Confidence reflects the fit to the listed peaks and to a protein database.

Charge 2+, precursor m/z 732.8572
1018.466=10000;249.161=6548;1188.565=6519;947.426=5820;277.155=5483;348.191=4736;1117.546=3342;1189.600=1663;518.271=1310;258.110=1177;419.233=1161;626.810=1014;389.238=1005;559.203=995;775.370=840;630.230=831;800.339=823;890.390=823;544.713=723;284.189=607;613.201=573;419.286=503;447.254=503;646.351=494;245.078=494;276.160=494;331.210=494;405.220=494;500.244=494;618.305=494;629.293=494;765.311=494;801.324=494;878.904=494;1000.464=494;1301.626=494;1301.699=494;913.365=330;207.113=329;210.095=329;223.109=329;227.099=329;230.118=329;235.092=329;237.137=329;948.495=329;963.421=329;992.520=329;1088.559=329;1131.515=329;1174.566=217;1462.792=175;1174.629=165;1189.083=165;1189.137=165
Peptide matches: {"YLAVAGDEQEIEK": "90%"}
PTMs: none | Calculated monoisotopic mass: 1463.7144 Da | Share of listed intensity explained: 69% | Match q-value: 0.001 | Order taken from the database: Y1-L2, G6-D7, Q9-E10, E12-K13
Ion assignments: 245.078 -> internal DE; 249.161 -> a2; 258.110 -> internal EQ; 276.160 -> y2; 277.155 -> b2; 348.191 -> b3; 389.238 -> y3; 447.254 -> b4; 646.351 -> y5; 775.370 -> y6; 947.426 -> y8; 1000.464 -> y9-H2O; 1018.466 -> y9; 1117.546 -> y10; 1188.565 -> y11

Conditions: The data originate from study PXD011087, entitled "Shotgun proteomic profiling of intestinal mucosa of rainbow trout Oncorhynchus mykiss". The sample was obtained from Oncorhynchus mykiss. The sample: material: posterior intestinal mucosa; treatment: mock exposure (sterile tryptic soya broth); time: 3 days post exposure; extract: FASP tryptic digest. Digestion was done with trypsin. The peptides were measured on TripleTOF 5600.